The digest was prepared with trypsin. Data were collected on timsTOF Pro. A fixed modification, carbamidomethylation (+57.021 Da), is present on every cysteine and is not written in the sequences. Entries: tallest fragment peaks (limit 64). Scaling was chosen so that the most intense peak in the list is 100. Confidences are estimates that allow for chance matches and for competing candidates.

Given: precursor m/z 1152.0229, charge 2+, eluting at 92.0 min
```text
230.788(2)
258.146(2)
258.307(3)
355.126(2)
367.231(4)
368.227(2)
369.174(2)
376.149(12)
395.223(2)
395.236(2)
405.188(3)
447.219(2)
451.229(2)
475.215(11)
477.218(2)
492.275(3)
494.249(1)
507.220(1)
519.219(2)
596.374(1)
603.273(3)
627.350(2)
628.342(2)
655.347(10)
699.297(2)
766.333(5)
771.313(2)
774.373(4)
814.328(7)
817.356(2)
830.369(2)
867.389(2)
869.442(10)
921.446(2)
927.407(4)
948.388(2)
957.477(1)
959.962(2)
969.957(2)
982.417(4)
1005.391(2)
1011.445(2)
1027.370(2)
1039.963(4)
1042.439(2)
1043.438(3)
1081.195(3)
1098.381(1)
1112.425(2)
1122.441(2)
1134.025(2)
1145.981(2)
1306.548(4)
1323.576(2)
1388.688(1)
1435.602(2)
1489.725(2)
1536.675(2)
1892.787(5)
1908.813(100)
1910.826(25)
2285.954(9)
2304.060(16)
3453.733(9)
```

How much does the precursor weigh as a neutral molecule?
2302.031 Da; that is (m/z − 1.00728) times 2.

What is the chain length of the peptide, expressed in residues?
Number of residues: 19.

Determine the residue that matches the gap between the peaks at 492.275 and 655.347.
The spacing comes out at 163.072. That corresponds to tyrosine (Y), residue mass 163.063.

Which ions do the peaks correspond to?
[(699.297, "y5"), (814.328, "y6"), (927.407, "y7"), (1042.439, "y8"), (1306.548, "y10"), (1908.813, "y15"), (1011.445, "y16 2+"), (1039.963, "y17 2+"), (395.223, "b4"), (492.275, "b5"), (655.347, "b6"), (869.442, "b8"), (1489.725, "b13"), (258.146, "y2-H2O"), (519.219, "y4-NH3"), (367.231, "a4"), (627.350, "a6"), (376.149, "internal PYD"), (475.215, "internal PYDV"), (603.273, "internal PYDVQ"), (766.333, "internal PYDVQY")]

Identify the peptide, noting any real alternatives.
{"[Gln->pyro-Glu]-QIGIPYDVQYTDIDYMEEK": 0.99}

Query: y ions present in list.
y5, y6, y7, y8, y10, y15, y16 and y17.